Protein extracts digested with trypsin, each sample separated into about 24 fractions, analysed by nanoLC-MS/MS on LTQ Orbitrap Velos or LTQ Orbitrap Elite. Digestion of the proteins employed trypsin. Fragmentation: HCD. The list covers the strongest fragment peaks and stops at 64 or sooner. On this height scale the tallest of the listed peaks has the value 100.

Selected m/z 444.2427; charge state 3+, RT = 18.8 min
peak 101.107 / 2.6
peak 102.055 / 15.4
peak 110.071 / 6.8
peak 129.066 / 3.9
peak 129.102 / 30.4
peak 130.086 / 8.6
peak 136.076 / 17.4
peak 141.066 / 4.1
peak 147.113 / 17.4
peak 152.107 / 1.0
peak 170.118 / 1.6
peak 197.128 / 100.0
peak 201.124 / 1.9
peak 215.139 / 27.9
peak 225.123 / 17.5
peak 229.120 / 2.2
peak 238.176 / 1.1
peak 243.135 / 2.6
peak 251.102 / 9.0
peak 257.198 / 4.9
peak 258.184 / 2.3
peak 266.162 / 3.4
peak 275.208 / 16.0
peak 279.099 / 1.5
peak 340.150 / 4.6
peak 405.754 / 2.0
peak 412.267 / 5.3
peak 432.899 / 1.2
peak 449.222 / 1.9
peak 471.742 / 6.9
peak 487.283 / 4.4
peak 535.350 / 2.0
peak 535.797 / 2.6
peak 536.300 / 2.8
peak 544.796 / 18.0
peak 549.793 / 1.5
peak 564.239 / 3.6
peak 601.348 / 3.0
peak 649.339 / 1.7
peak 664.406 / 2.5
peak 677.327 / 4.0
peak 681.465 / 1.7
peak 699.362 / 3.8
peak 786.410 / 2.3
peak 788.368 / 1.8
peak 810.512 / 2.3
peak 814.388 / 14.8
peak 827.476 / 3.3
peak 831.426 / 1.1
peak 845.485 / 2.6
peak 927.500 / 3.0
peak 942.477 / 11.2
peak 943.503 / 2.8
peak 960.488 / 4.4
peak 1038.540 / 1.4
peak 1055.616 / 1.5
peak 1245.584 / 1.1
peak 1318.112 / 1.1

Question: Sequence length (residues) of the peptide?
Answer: 10 residues long.

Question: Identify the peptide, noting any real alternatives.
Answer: ELDYERIHKK
Chance of being right: 0.99
Other contenders: none

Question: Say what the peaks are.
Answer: 129.102 (y1-H2O+); 215.139 (a2+); 544.796 (y8++); 225.123 (b2-H2O+); 136.076 (imm(Y)); 147.113 (y1+); 275.208 (y2+); 102.055 (a1+); 251.102 (DY-CO internal); 130.086 (y1-NH3+); 110.071 (imm(H)); 412.267 (y3+); 257.198 (y2-H2O+); 340.150 (b3-H2O+); 487.283 (y7++); 564.239 (DYER internal); 266.162 (HK internal); 536.300 (y8-H2O++ iso1); 101.107 (imm(K)); 535.797 (y8-H2O++); 243.135 (b2+); 258.184 (y2-NH3+); 229.120 (LD internal); 405.754 (y6++); 535.350 (RIHK internal); 201.124 (LD-CO internal); 279.099 (DY internal)

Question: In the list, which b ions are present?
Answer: b2.